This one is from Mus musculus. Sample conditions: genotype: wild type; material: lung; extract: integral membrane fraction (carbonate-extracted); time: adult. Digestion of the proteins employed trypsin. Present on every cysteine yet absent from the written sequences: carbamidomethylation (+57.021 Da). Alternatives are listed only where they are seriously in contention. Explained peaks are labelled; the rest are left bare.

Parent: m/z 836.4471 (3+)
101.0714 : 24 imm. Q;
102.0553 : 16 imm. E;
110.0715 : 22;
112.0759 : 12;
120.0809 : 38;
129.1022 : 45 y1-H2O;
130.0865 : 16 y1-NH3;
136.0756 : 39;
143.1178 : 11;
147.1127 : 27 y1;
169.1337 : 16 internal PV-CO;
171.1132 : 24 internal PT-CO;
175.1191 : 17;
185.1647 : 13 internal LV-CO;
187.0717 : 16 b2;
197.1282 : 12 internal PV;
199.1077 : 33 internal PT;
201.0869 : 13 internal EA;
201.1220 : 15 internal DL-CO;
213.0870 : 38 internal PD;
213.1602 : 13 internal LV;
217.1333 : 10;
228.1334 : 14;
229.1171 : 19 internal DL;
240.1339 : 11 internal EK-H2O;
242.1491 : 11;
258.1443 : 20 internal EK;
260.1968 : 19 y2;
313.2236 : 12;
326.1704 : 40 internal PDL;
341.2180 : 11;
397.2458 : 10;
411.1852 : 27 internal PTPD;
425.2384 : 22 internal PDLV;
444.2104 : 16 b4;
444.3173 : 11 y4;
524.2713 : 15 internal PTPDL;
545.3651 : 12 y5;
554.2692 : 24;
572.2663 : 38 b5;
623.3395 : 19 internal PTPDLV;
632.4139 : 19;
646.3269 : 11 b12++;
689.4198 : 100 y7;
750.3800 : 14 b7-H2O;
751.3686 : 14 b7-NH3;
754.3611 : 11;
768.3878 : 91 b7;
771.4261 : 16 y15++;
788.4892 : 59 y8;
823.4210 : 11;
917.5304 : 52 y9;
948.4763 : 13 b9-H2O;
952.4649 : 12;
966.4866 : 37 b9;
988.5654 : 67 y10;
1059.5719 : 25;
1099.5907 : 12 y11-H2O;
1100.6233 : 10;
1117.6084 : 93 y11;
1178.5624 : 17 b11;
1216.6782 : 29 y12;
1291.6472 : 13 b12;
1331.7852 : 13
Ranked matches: {"GEEKQPVPTPDLVEAEVGSTALLK": "99%"}
PTMs: none | Calculated mass: 2506.3166 Da | Precursor error: +1.1 ppm | Share of listed intensity explained: 79% | Bonds covered: 16 of 23 | Observed mass: 2506.319 Da | Peptide ends: one end was not made by the enzyme